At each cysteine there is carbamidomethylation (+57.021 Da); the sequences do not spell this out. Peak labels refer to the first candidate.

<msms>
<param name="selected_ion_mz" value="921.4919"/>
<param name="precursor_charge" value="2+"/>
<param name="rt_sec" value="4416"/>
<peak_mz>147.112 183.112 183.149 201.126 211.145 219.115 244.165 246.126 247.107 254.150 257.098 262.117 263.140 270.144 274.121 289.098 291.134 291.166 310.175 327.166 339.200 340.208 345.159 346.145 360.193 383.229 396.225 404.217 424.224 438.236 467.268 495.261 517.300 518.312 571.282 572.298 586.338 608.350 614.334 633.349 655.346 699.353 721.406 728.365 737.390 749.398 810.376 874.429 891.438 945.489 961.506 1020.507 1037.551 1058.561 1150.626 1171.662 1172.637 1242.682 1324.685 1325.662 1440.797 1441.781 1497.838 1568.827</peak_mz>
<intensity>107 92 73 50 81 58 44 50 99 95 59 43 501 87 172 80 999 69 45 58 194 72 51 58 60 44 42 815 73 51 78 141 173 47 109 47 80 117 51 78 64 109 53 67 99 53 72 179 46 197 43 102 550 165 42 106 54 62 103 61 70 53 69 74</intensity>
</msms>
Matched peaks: {"y1 +K": 147.112, "y3 +GS": 291.166, "y4 +F": 438.236, "y5 +G": 495.261, "y6 +I": 608.350, "y7 +E": 737.390, "y8 +H": 874.429, "y9 +A": 945.489, "y10 +L": 1058.561, "y11 +L": 1171.662, "y11^2": 586.338, "y12 +A": 1242.682, "y14 +PT": 1440.797, "y15^2 +G": 749.398, "y16 +A": 1568.827, "b2 +IC": 274.121, "b3 +A": 345.159, "a2": 246.126, "GFG internal": 262.117, "PTA internal": 270.144, "CAG internal": 289.098, "AGPT internal": 327.166, "PTAL internal": 383.229}
Candidate sequences:
* ICAGPTALLAHEIGFGSK	0.90
Chemical formula: C82H132N22O24S | Calculated monoisotopic mass: 1840.9506 Da | Mass error: +10.1 ppm | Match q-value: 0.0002 | From protein: Parkinson disease protein 7 (PARK7, Q99497) | Specificity: one end was not made by the enzyme | Order not fixed by the main ion series: I1-C2, P5-T6, G16-S17

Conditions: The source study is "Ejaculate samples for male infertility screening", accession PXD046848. The origin of the sample is Homo sapiens. Experimental condition: material: seminal plasma; clinical group: healthy normozoospermic fertile. The sample was digested using trypsin. Acquisition instrument: Q Exactive HF.